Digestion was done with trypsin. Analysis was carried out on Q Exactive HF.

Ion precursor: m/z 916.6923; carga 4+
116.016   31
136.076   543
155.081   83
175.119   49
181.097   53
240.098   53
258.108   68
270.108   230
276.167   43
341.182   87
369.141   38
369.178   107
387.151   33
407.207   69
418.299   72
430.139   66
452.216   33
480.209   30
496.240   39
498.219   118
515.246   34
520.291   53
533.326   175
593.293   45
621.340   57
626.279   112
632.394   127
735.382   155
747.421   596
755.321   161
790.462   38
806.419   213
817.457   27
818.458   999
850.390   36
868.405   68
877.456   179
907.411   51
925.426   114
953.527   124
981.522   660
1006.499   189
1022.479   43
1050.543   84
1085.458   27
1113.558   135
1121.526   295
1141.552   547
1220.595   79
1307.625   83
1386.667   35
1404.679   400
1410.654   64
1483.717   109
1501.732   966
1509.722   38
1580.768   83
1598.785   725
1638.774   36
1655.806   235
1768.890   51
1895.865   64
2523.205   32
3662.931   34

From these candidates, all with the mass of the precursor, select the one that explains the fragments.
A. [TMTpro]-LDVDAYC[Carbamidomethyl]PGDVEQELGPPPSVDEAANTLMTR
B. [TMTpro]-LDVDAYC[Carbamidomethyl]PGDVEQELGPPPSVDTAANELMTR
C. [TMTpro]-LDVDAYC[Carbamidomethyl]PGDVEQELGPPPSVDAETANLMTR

A, that is, [TMTpro]-LDVDAYC[Carbamidomethyl]PGDVEQELGPPPSVDEAANTLMTR. How many b and y ions match? 29 for A, 25 for B and 26 for C.

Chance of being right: 99%
Labelled peaks:
175.119 y1
276.167 y2
407.207 y3
520.291 y4
621.340 y5
735.382 y6
806.419 y7
877.456 y8
1006.499 y9
1121.526 y10
1220.595 y11
1307.625 y12
1404.679 y13
1501.732 y14
1598.785 y15
1655.806 y16
1768.890 y17
2523.205 y24
418.299 b1
533.326 b2
632.394 b3
747.421 b4
818.458 b5
981.522 b6
1141.552 b7
1410.654 b10
1509.722 b11
1638.774 b12
1895.865 b14
1386.667 y13-H2O
1483.717 y14-H2O
1580.768 y15-H2O
790.462 a5
953.527 a6
1113.558 a7
155.081 int(PG)
240.098 int(EQ-H2O)
258.108 int(EQ)
270.108 int(PGD)
369.141 int(EQE-H2O)
369.178 int(PGDV)
387.151 int(EQE)
430.139 int(C[Carbamidomethyl]PGD)
496.240 int(PPSVD)
498.219 int(PGDVE)
593.293 int(PPPSVD)
626.279 int(PGDVEQ)
136.076 imm. Y